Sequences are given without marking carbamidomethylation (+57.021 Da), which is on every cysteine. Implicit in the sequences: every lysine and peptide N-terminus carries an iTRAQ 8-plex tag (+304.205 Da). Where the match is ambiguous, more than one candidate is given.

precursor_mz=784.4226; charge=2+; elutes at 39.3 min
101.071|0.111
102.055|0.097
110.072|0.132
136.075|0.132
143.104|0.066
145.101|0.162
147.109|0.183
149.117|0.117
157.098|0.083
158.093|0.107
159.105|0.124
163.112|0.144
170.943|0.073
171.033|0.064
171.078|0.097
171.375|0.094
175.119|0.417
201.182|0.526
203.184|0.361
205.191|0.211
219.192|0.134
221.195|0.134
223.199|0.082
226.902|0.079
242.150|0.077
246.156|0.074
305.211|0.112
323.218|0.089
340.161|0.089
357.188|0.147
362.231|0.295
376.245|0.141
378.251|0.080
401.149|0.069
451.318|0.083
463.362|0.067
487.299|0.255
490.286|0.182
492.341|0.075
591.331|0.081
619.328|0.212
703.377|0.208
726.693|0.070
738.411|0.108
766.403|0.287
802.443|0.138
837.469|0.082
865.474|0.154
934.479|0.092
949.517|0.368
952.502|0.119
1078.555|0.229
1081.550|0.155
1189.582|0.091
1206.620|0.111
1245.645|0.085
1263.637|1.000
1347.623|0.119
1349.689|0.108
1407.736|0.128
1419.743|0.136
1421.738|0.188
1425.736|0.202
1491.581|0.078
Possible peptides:
  GQEFVSEIQAR (prob. 99%)
PTMs: only the fixed ones | Elemental formula: C61[13C]7H110N19[15N]O22 | Theoretical neutral mass: 1566.8309 Da | Intensity explained: 39% | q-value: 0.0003 | Measured neutral mass: 1566.831 Da | Order taken from the database: I8-Q9
Labelled peaks:
Imm-Q	101.071
Imm-E	102.055
y1-NH3+	158.093
y1+	175.119
y2+	246.156
whole tag	305.211
y3-NH3+	357.188
b1+	362.231
y4+	487.299
b2+	490.286
b3+	619.328
y6+	703.377
a4+	738.411
b4+	766.403
y7+	802.443
b5+	865.474
y8+	949.517
b6+	952.502
y9+	1078.555
b7+	1081.550
y10-NH3+	1189.582
y10+	1206.620

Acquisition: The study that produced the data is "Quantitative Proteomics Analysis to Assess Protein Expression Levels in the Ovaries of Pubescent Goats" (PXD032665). The biological material was derived from Capra hircus. The digestion used trypsin. MS/MS acquired on Q Exactive HF.